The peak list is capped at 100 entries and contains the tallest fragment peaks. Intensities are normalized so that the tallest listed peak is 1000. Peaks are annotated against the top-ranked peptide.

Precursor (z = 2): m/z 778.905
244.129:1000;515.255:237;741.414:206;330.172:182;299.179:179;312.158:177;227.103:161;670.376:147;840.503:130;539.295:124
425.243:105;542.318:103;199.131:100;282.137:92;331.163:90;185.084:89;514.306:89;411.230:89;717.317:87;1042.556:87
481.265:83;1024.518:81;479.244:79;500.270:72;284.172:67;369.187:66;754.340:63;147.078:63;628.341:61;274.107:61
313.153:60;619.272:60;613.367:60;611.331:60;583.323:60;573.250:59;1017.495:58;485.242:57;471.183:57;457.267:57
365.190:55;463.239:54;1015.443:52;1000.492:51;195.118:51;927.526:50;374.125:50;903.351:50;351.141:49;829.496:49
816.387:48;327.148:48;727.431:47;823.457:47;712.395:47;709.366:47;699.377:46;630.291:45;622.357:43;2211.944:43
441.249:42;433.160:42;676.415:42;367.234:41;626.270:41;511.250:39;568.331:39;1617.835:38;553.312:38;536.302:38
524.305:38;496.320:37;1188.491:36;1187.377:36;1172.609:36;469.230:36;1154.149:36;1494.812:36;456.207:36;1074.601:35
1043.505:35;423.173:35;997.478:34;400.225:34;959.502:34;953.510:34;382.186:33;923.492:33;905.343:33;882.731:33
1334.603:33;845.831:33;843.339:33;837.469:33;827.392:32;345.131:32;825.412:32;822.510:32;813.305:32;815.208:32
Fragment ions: 147.078 [y1]; 244.129 [y2]; 331.163 [y3]; 515.255 [y5]; 630.291 [y6]; 717.317 [y7]; 816.387 [y8]; 1015.443 [y10]; 330.172 [b3]; 542.318 [b5]; 670.376 [b6]; 741.414 [b7]; 840.503 [b8]; 927.526 [b9]; 1042.556 [b10]; 227.103 [y2-NH3]; 313.153 [y3-H2O]; 997.478 [y10-H2O]; 312.158 [b3-H2O]; 425.243 [b4-H2O]; 524.305 [b5-H2O]; 822.510 [b8-H2O]; 823.457 [b8-NH3]; 1024.518 [b10-H2O]; 299.179 [VQA internal]; 369.187 [PSSP internal]
Candidates, best first:
1. LSELVQAVSDPSSPQ	almost certain
Molecular formula: C66H109N17O26 | Calculated monoisotopic mass: 1555.7730 Da | Bond coverage: 10 of 14 | From protein: Tripeptidyl-peptidase 1 (TPP1, O14773) | Position in protein: 61-75 | Organism: Homo sapiens | Neutral mass: 1555.795 Da | Order taken from the database: L1-E3, L4-V5, P11-S12

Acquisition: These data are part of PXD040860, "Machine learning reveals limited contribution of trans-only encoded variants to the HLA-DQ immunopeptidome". The sample under study is from Homo sapiens. Sample details: run type: fraction series; strain: IHW09063; material: HLA-homozygous B lymphoblastoid cells; medium: RPMI with 15% fetal bovine serum and sodium pyruvate; extract: HLA-DQ-bound peptides (SPVL3 antibody affinity eluate); fraction: RP-HPLC fraction 20. Digestion: none; peptides measured without protease treatment. Acquisition instrument: TripleTOF 5600.